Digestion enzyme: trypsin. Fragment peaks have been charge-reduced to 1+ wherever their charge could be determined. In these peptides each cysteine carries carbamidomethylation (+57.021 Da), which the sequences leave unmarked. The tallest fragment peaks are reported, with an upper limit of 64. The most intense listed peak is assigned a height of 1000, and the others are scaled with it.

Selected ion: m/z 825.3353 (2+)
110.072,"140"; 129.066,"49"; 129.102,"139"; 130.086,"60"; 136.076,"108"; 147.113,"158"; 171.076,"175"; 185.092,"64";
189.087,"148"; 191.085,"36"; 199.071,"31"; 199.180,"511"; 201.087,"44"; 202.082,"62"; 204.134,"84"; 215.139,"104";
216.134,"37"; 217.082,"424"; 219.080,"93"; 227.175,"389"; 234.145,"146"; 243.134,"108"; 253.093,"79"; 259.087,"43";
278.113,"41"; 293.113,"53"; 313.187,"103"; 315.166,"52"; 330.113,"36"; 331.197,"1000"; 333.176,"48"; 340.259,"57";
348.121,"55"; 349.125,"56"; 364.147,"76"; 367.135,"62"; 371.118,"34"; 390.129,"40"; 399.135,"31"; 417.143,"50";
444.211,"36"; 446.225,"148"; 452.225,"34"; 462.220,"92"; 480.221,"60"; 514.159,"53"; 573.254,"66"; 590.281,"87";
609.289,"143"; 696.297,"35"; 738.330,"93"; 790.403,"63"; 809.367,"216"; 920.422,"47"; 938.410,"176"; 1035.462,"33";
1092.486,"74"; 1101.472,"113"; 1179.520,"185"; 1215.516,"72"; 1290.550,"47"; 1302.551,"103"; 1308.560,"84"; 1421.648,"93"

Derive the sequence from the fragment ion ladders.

Neutral mass 1648.656 Da (precursor m/z 825.3353, 2+).

With water plus a proton (19.018) as the starting point, the y ladder from the C-terminus reads:
y1 147.113: +128.095 = K
y2 234.145: +87.032 = S
y3 331.197: +97.052 = P
y4 446.225: +115.028 = D
y5 609.289: +163.064 = Y
y6 738.330: +129.041 = E
y7 809.367: +71.037 = A
y8 938.410: +129.043 = E
y9 1101.472: +163.062 = Y
y10 1215.516: +114.044 = N
y11 1302.551: +87.035 = S
End of the y ladder to MH+: 347.11 = a gap of unknown composition

Series: b; read from: N-terminus; start: a proton (1.007):
b2 217.082: +216.075 = a gap that fits D + T, or E + S (order open)
b3 348.121: +131.039 = M

The steps fix (216.075 Da)MSNYEAEYDPSK, where a mass stands for residues that they leave open.

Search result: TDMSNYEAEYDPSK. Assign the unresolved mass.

TD weighs 216.075, for the gap of 216.075.
The whole peptide comes to 1648.656 Da, against 1648.656 measured.

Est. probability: 99%
Identified fragments: y1-H2O at 129.102 | y1-NH3 at 130.086 | immonium Y at 136.076 | y1 at 147.113 | int(PS) at 185.092 | a2 at 189.087 | int(MS-CO) at 191.085 | b2-H2O at 199.071 | int(EA) at 201.087 | int(SN) at 202.082 | y2-H2O at 216.134 | b2 at 217.082 | int(MS) at 219.080 | y2 at 234.145 | int(NY) at 278.113 | int(YE) at 293.113 | y3-H2O at 313.187 | b3-H2O at 330.113 | y3 at 331.197 | b3 at 348.121 | int(YEA) at 364.147 | b4-H2O at 417.143 | y4 at 446.225 | y5 at 609.289 | y6 at 738.330 | y7 at 809.367 | y8 at 938.410 | y9 at 1101.472 | y10 at 1215.516 | y11 at 1302.551